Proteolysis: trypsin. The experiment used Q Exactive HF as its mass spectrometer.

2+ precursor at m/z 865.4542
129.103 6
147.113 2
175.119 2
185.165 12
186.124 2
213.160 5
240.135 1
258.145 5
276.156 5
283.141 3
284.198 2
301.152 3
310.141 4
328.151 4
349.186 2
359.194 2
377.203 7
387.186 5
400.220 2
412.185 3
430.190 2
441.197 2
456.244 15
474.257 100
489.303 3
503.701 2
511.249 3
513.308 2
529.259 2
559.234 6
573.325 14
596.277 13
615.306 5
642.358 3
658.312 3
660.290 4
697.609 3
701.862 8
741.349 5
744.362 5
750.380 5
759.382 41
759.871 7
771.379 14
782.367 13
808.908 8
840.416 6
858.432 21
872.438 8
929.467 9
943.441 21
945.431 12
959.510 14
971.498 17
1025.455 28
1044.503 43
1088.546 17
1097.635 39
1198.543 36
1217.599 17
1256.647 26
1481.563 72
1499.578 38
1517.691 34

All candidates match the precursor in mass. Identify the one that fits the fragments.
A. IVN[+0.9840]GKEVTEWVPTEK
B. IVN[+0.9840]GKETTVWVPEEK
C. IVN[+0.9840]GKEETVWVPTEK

C, that is, IVN[+0.9840]GKEETVWVPTEK.

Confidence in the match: very strong
Ion assignments:
- y4, 474.26
- y13^2, 759.38
- b11, 1256.65
- y9, 1088.55
- b9, 971.50
- y10, 1217.60
- y4-H2O, 456.24
- y5, 573.33
- y8, 959.51
- b7, 771.38
- a2, 185.17
- b8, 872.44
- y14^2, 808.91
- y12^2, 701.86
- y3, 377.20
- y1-H2O, 129.10
- int KEE, 387.19
- y2, 276.16
- y13-H2O^2, 750.38
- b2, 213.16
- y2-H2O, 258.15
- int PTE-H2O, 310.14
- int PTE, 328.15
- int N[+0.9840]GK, 301.15
- b6, 642.36
- int GK, 186.12
- int N[+0.9840]GKE, 430.19
- y3-H2O, 359.19
- int VN[+0.9840]GK, 400.22
- y1, 147.11
- b5, 513.31